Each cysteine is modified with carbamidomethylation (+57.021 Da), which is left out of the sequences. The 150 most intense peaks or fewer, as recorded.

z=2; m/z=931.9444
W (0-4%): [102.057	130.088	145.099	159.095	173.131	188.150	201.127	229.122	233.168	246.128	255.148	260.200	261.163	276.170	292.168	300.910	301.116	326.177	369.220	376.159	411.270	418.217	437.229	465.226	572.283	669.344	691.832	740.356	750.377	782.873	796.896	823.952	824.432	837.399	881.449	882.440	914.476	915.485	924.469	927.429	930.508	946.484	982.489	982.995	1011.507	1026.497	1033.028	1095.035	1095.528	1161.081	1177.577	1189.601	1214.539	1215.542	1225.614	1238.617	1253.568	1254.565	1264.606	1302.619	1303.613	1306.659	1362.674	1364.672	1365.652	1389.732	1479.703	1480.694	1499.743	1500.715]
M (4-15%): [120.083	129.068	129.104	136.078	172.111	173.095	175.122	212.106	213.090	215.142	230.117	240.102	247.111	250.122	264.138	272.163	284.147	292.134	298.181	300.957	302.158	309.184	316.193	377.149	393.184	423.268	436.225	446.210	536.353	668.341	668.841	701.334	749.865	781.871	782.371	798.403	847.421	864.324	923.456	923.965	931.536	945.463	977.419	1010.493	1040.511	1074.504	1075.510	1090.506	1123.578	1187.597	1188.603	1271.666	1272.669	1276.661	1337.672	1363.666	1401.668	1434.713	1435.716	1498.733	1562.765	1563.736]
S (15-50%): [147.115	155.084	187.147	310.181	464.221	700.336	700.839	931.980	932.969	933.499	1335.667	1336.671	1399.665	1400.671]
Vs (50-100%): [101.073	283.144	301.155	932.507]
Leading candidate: ATQYPDIEM(ox)M(ox)DILYK 99%
Monoisotopic mass: 1861.8478 Da; Mass error: +14.2 ppm; Matched intensity: 57%; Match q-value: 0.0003
Interpreted peaks: 101.07 -> imm. Q | 102.06 -> imm. E | 129.10 -> y1-H2O | 130.09 -> y1-NH3 | 136.08 -> imm. Y | 145.10 -> a2 | 147.12 -> y1 | 155.08 -> b2-H2O | 173.10 -> b2 | 201.13 -> int DI-CO | 212.11 -> int TQ-H2O | 213.09 -> int PD | 229.12 -> int DI | 230.12 -> int TQ | 264.14 -> int QY-CO | 283.14 -> b3-H2O | 284.15 -> b3-H2O isotope | 292.13 -> int QY | 292.17 -> y2-H2O | 301.16 -> b3 | 302.16 -> b3 isotope | 310.18 -> y2 | 326.18 -> int PDI | 376.16 -> int YPD | 393.18 -> int TQY | 423.27 -> y3 | 436.23 -> a4 | 437.23 -> a4 isotope | 446.21 -> b4-H2O | 464.22 -> b4 | 465.23 -> b4 isotope | 536.35 -> y4 | 668.34 -> y11-CH4SO(2+) | 668.84 -> y11-CH4SO(2+) isotope | 669.34 -> y11-CH4SO(2+) 2nd isotope | 691.83 -> y11-NH3(2+) | 700.34 -> y11(2+) | 700.84 -> y11(2+) isotope | 701.33 -> y11(2+) 2nd isotope | 781.87 -> y12(2+) | 782.37 -> y12(2+) isotope | 782.87 -> y12(2+) 2nd isotope | 945.46 -> y7 | 1074.50 -> y8 | 1075.51 -> y8 isotope | 1187.60 -> y9 | 1188.60 -> y9 isotope | 1189.60 -> y9 2nd isotope | 1238.62 -> y10-CH4SO | 1302.62 -> y10 | 1303.61 -> y10 isotope | 1335.67 -> y11-CH4SO | 1336.67 -> y11-CH4SO isotope | 1337.67 -> y11-CH4SO 2nd isotope | 1399.67 -> y11 | 1400.67 -> y11 isotope | 1401.67 -> y11 2nd isotope | 1498.73 -> y12-CH4SO | 1499.74 -> y12-CH4SO isotope

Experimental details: Experimental condition: material: bacterial cells; medium: meat simulation medium; time: exponential growth phase. enzyme=trypsin. The instrument in this experiment was Q Exactive HF-X; ions were fragmented by HCD.